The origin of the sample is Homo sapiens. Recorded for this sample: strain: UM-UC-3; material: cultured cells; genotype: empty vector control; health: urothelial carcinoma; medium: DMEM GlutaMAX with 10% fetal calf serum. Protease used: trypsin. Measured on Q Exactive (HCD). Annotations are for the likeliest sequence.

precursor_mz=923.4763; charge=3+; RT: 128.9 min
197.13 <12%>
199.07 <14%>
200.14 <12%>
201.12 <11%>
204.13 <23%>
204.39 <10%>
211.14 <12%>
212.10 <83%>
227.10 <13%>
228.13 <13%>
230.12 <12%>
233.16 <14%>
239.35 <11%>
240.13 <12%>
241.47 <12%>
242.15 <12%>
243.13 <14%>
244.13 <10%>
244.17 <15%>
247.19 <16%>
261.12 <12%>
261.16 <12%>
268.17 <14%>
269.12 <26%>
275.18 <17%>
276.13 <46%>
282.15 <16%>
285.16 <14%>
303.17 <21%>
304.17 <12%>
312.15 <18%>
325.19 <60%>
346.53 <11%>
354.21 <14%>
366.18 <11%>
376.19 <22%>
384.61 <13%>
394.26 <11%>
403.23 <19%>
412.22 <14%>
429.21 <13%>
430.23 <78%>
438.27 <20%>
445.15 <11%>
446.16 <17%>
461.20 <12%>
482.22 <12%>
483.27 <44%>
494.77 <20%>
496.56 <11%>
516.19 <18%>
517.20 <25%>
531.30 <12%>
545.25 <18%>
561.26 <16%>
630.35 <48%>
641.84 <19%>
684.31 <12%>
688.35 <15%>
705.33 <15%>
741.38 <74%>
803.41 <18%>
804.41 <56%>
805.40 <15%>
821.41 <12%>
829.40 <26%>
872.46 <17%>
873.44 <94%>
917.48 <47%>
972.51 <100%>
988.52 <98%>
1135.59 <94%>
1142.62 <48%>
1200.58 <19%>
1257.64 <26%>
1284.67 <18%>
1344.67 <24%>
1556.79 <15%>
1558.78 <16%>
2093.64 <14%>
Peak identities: [(403.23, "y3"), (630.35, "y5"), (873.44, "y7"), (972.51, "y8"), (1142.62, "y10"), (1257.64, "y11"), (1344.67, "y12"), (705.33, "b5"), (804.41, "b6"), (917.48, "b7"), (988.52, "b8"), (494.77, "b8^2+"), (1135.59, "b9"), (641.84, "b10^2+"), (741.38, "y6-H2O"), (212.10, "int AAS-H2O"), (230.12, "int AAS"), (366.18, "int AFF")]
Candidates:
* YFISH[Carbamidomethyl]VLAFFAASDGIVNENLVER, 30%
* [Carbamidomethyl]-YFISHVLAFFAASDGIVNENLVER, 30%
The peaks do not settle the modification site.